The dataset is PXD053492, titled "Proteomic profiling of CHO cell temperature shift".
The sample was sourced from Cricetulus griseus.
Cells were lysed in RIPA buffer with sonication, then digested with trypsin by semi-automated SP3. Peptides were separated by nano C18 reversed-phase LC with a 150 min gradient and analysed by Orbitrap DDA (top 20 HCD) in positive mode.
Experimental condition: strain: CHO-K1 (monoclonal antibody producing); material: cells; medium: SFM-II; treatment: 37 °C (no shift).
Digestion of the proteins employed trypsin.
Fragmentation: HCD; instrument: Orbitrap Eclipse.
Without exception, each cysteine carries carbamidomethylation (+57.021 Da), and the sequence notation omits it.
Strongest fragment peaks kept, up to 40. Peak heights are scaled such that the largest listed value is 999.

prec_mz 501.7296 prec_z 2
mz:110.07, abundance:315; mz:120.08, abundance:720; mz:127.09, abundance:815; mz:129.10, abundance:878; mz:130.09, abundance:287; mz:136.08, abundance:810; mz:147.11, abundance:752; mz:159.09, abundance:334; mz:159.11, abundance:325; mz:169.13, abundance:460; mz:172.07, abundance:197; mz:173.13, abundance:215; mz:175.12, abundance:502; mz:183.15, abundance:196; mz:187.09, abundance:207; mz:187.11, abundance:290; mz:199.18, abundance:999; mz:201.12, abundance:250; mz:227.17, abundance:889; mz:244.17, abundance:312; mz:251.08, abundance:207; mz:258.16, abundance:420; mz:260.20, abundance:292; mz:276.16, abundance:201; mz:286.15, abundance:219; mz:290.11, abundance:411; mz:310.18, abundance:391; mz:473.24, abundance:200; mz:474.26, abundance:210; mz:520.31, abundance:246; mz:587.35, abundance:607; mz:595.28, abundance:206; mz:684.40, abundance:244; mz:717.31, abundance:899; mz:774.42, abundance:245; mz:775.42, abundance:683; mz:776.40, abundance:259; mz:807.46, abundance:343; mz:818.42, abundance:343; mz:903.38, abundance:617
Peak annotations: 129.10 -> y1-H2O, 130.09 -> y1-NH3, 136.08 -> imm Y, 147.11 -> y1, 159.09 -> imm W, 258.16 -> a2, 286.15 -> b2, 310.18 -> y2, 473.24 -> y3, 717.31 -> y5, 903.38 -> y6
Candidate peptides:
#1 VWEDYYK (prob. 99%)
PTMs: none; Chemical formula: C49H63N9O14; Calculated monoisotopic mass: 1001.4494 Da; Precursor mass error: -4.8 ppm; Bond coverage: 5 of 6; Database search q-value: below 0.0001; Neutral mass: 1001.445 Da